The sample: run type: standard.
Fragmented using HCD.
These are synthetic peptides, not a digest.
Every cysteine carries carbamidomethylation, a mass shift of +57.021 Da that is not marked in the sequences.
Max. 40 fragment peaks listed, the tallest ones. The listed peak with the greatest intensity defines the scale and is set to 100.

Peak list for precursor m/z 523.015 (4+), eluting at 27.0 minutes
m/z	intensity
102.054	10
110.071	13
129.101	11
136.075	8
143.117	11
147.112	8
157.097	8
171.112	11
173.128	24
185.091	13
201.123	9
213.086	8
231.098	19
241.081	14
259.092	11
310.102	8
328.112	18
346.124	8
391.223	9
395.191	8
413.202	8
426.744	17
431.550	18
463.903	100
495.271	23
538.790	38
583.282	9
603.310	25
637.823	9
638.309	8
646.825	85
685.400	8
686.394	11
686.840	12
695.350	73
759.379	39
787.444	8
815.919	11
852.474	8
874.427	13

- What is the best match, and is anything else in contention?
  EESLLGAPSESHAGAQPRPR (almost certain)

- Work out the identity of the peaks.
  102.054 [a1], 110.071 [imm H], 143.117 [LG-CO internal], 157.097 [PS-CO internal], 171.112 [LG internal], 173.128 [SL-CO internal], 185.091 [PS internal], 201.123 [SL internal], 231.098 [a2], 241.081 [b2-H2O], 259.092 [b2], 328.112 [b3-H2O], 346.124 [b3], 391.223 [y7(2+)], 426.744 [y8(2+)], 431.550 [y12(3+)], 463.903 [y13(3+)], 495.271 [y9(2+)], 538.790 [y10(2+)], 603.310 [y11(2+)], 637.823 [y12-H2O(2+)], 638.309 [y12-NH3(2+)], 646.825 [y12(2+)], 686.840 [y13-NH3(2+)], 695.350 [y13(2+)], 759.379 [y15(2+)], 815.919 [y16(2+)], 852.474 [y8]

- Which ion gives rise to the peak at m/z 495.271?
  That peak, m/z 495.271, is y9(2+): the last 9 residues (HAGAQPRPR), charge 2+.

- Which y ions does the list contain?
  y7, y8, y9, y10, y11, y12, y13, y15 and y16.

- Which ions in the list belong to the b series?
  b2 and b3.

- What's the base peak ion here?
  m/z 463.903 corresponds to y13(3+), i.e. the last 13 residues (PSESHAGAQPRPR), charge 3+.